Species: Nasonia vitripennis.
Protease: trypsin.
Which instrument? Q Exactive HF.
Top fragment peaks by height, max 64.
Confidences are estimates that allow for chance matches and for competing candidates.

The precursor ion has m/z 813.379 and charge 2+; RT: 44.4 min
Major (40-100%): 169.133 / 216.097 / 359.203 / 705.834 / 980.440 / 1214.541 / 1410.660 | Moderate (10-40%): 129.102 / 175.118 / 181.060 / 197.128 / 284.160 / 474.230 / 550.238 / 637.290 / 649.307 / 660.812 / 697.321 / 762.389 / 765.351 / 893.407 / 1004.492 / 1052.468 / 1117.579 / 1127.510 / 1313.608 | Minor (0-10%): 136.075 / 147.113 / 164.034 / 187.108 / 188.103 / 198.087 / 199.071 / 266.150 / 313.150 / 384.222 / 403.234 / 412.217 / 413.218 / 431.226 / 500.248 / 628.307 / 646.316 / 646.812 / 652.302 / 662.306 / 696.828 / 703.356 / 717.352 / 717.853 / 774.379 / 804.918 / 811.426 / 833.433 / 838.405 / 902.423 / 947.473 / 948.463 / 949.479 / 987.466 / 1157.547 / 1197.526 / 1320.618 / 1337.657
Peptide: SQPVSFSQQYDPSR
How sure: 0.99
Modified residues: none
Backbone bonds with an ion: 11 of 13
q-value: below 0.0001
Observed mass: 1624.743 Da
Residues whose order the peaks leave open: S1-Q2, P12-S13
Ion assignments: y1 = 175.118; y3 = 359.203; y4 = 474.230; y5 = 637.290; y6 = 765.351; y7 = 893.407; y8 = 980.440; y9 = 1127.510; y10 = 1214.541; y11 = 1313.608; y12 = 1410.660; y12++ = 705.834; b2 = 216.097; b3 = 313.150; b4 = 412.217; b6 = 646.316; y12-H2O++ = 696.828; y12-NH3++ = 697.321; b2-H2O = 198.087; b2-NH3 = 199.071; b6-H2O = 628.307; a2 = 188.103; a4 = 384.222; int(PV-CO) = 169.133; int(VS) = 187.108; int(PV) = 197.128; int(PVS-H2O) = 266.150; int(PVS) = 284.160; int(PVSF) = 431.226; imm. Y = 136.075